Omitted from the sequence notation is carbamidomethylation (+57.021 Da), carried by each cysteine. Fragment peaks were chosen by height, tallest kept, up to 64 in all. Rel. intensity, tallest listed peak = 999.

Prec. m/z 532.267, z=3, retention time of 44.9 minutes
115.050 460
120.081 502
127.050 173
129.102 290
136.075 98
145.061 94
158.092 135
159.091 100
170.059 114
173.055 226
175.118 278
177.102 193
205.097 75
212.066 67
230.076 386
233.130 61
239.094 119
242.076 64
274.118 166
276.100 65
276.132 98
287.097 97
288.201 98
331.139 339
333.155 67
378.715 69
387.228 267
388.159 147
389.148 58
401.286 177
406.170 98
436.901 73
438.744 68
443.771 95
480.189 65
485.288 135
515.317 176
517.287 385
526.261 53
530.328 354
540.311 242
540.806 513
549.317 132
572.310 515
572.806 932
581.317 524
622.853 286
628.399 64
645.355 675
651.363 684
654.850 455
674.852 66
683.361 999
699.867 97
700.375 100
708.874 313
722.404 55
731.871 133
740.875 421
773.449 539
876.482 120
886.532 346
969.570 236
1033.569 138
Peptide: GGDGFQM[+15.9949]IKDELLR (firm)
Mods: oxidation on M7; Chemical formula: C68H111N19O23S; Matched intensity: 78%; Bond coverage: 12 of 13; Protein: 5'-nucleotidase (NT5E, P21589); Residues: 504-517; Neutral mass: 1593.779 Da; Order not fixed by the main ion series: none
Matched peaks: 175.118 [y1]; 288.201 [y2]; 401.286 [y3]; 530.328 [y4]; 645.355 [y5]; 773.449 [y6]; 387.228 [y6++]; 886.532 [y7]; 443.771 [y7++]; 1033.569 [y8]; 517.287 [y8++]; 581.317 [y9++]; 654.850 [y10++]; 683.361 [y11++]; 740.875 [y12++]; 115.050 [b2]; 230.076 [b3]; 287.097 [b4]; 158.092 [y1-NH3]; 378.715 [y6-NH3++]; 969.570 [y8-CH4SO]; 485.288 [y8-CH4SO++]; 549.317 [y9-CH4SO++]; 572.310 [y9-H2O++]; 572.806 [y9-NH3++]; 622.853 [y10-CH4SO++]; 651.363 [y11-CH4SO++]; 674.852 [y11-NH3++]; 708.874 [y12-CH4SO++]; 731.871 [y12-H2O++]; 212.066 [b3-H2O]; 526.261 [precursor-H2O+++]; 145.061 [int GD-CO]; 173.055 [int GD]; 177.102 [int GF-CO]; 205.097 [int GF]; 276.100 [int QM[+15.9949]]; 276.132 [int FQ]; 333.155 [int GFQ]; 480.189 [int GFQM[+15.9949]]; 120.081 [imm. F]

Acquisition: The sample analysed here came from Homo sapiens. Fragment ions were generated by HCD.